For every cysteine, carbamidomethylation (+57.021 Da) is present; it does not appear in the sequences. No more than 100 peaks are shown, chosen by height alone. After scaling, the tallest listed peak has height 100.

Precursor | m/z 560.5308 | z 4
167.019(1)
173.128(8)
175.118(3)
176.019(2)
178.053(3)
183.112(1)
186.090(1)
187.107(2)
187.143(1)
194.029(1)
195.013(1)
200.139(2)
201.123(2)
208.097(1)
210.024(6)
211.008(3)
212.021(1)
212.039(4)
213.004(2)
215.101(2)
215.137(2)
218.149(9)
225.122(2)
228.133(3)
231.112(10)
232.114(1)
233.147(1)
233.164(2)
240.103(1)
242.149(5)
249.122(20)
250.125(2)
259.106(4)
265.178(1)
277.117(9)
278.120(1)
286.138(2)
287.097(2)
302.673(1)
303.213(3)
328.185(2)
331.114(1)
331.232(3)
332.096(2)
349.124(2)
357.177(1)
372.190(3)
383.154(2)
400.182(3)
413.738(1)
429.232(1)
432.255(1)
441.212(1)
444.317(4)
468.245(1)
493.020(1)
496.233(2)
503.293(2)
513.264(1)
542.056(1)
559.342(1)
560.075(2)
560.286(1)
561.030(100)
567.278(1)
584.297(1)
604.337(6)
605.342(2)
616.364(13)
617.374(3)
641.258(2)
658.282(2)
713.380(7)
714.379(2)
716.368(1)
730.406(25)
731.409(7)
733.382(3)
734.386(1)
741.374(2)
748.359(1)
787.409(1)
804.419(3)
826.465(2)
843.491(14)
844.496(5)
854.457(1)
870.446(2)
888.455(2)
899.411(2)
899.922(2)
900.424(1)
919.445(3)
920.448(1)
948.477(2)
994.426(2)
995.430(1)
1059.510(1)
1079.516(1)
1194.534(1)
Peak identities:
y1 175.118
y2 303.213
y3 432.255
y4 503.293
y5 604.337
y5++ 302.673
y6 733.382
y7 804.419
y8 919.445
b2 242.149
b2-NH3 225.122
y5 M+1 605.342
y6 M+1 734.386
y8 M+1 920.448
Leading candidate: LQSIYERLDAMDAETAEKR - strong
Molecular formula: C94H155N27O34S
Calculated monoisotopic mass: 2238.0950 Da
Precursor error: -0.4 ppm
Share of listed intensity explained: 9%
Residues whose order the peaks leave open: L1-Q2, S3-M11

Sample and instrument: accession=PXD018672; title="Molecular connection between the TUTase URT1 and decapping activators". This one is from Arabidopsis thaliana. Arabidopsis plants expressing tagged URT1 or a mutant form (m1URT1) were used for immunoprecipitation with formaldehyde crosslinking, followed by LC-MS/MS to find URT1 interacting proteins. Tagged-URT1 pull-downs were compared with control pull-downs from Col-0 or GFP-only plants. Protein digestion was performed with trypsin.